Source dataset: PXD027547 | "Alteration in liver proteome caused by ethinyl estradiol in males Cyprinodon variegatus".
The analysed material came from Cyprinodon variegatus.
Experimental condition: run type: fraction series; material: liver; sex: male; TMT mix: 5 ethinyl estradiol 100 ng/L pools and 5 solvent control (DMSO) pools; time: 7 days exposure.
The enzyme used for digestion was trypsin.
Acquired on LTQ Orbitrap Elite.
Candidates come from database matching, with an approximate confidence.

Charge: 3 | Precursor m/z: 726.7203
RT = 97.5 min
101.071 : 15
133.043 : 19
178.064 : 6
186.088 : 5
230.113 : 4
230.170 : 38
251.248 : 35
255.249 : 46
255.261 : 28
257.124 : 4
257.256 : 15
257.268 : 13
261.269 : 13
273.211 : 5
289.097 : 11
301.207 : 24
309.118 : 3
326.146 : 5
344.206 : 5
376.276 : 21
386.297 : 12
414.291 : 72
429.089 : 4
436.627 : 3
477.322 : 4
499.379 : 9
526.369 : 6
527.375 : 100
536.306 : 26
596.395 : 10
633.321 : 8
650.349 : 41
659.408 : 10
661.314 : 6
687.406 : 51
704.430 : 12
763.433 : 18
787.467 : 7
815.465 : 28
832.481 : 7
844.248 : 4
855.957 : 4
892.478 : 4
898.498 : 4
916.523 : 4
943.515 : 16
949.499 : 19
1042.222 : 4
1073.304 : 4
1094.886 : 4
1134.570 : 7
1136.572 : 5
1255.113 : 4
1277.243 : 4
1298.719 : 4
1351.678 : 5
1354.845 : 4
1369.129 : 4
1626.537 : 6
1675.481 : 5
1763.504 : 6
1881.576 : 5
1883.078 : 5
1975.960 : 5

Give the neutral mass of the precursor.
2177.139 Da, obtained as 3 × (m/z − 1.00728).

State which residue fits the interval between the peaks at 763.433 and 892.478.
Gap of 129.045 observed, consistent with residue mass 129.043 for glutamate (E).

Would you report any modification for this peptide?
Yes - a TMT 6/10/11-plex tag on the N-terminus, carbamidomethylation on C4, carbamidomethylation on C14 and a TMT 6/10/11-plex tag on K15.

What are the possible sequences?
[TMT6plex]-ALIC[Carbamidomethyl]QQTNAGELNC[Carbamidomethyl]K[TMT6plex]
Confidence in the match: very strong
Other contenders: n/a

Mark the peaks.
376.276 -> y1, 536.306 -> y2, 650.349 -> y3, 763.433 -> y4, 892.478 -> y5, 949.499 -> y6, 1134.570 -> y8, 301.207 -> b1, 414.291 -> b2, 527.375 -> b3, 687.406 -> b4, 815.465 -> b5, 943.515 -> b6, 633.321 -> y3-NH3, 273.211 -> a1, 386.297 -> a2, 499.379 -> a3, 659.408 -> a4, 787.467 -> a5, 186.088 -> int. NA, 230.113 -> int. QT, 257.124 -> int. QQ, 289.097 -> int. C[Carbamidomethyl]Q, 101.071 -> imm Q, 133.043 -> imm C(cam), 230.170 -> tag ion